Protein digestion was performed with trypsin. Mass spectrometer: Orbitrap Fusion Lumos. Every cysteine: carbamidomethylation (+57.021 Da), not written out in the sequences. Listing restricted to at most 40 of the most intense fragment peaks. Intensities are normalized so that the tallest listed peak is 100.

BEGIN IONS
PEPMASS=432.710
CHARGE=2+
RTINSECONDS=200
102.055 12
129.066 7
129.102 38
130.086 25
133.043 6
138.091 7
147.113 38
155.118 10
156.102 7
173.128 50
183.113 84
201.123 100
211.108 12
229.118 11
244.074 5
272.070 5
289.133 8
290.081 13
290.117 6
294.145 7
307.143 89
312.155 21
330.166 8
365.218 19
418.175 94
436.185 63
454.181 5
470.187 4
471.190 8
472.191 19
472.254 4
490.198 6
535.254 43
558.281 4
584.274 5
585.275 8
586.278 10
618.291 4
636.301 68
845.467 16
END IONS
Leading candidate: EVTVECK
Estimated confidence: 99%
PTMs: only the fixed ones
Molecular formula: C35H61N9O14S
Monoisotopic mass: 863.4059 Da
Intensity explained: 71%
Precursor neutral mass: 863.405 Da
Residues the ladder does not order: E1-V2
Labelled peaks: 147.113 [y1], 307.143 [y2], 436.185 [y3], 535.254 [y4], 636.301 [y5], 229.118 [b2], 330.166 [b3], 558.281 [b5], 129.102 [y1-H2O], 130.086 [y1-NH3], 289.133 [y2-H2O], 290.117 [y2-NH3], 418.175 [y3-H2O], 618.291 [y5-H2O], 211.108 [b2-H2O], 312.155 [b3-H2O], 102.055 [a1], 201.123 [a2], 272.070 [internal-EC-H2O], 290.081 [internal-EC], 490.198 [internal-TVEC], 133.043 [imm. C(cam)]